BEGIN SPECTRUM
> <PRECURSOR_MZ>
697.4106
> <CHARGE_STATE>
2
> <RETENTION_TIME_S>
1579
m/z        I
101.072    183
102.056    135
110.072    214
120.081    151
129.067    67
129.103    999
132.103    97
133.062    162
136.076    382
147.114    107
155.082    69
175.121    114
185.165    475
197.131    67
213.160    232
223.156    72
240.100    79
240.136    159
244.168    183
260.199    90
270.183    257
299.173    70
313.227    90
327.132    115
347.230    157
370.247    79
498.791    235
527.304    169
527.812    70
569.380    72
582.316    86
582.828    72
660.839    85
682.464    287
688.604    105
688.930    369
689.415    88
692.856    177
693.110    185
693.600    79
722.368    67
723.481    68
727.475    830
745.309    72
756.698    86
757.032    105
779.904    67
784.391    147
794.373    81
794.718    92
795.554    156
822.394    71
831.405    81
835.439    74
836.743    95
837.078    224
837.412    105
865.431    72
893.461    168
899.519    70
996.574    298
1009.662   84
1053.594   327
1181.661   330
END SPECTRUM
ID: LVGAGPGDPGLITVK
Confidence in the match: medium
Next best: LVGAGPGDPGLLTVK (very low)
These differ only by I and L, which have the same mass.
Measured neutral mass: 1392.807 Da
Interpreted peaks, taking the likeliest candidate:
- y1-H2O, 129.103
- y1, 147.114
- a2, 185.165
- b2, 213.160
- b3, 270.183
- internal GPGD, 327.132
- y3, 347.230
- y10^2, 498.791
- y11^2, 527.304
- y7, 727.475
- y9, 899.519
- y10, 996.574
- y11, 1053.594
- y13, 1181.661

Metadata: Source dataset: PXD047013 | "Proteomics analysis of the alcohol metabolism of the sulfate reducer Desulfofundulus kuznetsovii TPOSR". Sample origin: Desulfofundulus sp. TPOSR. Sample details: strain: TPOSR (DSM 110707); genome: GCF_011393055.1; material: cells; treatment: methanol (20 mM) as electron donor; time: mid-exponential phase. The peptides come from proteins digested with trypsin. Instrument: Orbitrap Exploris 480, HCD.